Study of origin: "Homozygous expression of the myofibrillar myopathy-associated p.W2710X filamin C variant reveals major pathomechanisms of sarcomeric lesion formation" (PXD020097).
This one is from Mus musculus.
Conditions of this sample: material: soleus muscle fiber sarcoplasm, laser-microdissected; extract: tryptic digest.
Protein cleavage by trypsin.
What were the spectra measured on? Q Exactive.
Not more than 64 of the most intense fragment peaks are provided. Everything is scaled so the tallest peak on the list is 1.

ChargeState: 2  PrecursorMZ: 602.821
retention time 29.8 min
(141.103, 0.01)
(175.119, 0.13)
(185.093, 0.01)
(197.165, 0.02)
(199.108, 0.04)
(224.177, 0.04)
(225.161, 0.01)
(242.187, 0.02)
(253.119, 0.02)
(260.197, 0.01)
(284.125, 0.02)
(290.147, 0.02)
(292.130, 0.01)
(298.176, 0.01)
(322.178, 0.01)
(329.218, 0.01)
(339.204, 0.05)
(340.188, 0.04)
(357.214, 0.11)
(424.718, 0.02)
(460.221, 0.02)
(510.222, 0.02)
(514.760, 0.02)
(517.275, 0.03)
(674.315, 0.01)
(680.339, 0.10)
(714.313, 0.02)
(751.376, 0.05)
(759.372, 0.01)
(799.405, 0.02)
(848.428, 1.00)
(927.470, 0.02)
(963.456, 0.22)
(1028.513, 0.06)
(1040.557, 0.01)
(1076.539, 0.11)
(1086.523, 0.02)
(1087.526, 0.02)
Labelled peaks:
- 175.119: y1
- 290.147: y2
- 517.275: y4
- 680.339: y5
- 751.376: y6
- 848.428: y7
- 424.718: y7++
- 963.456: y8
- 1076.539: y9
- 242.187: b2
- 357.214: b3
- 224.177: b2-H2O
- 225.161: b2-NH3
- 339.204: b3-H2O
- 340.188: b3-NH3
- 799.405: b7-NH3
- 329.218: a3
- 284.125: internal DPA
- 292.130: internal YQ
- 460.221: internal PAYQ
- 674.315: internal PAYQVD
What it could be:
* KLDPAYQVDR (almost certain, 99%)
Molecular formula: C53H85N15O17; Calculated monoisotopic mass: 1203.6248 Da; Matched intensity: 85%; Cleavages seen: 8 of 9; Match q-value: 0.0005; Stretches of unproven order: Q7-V8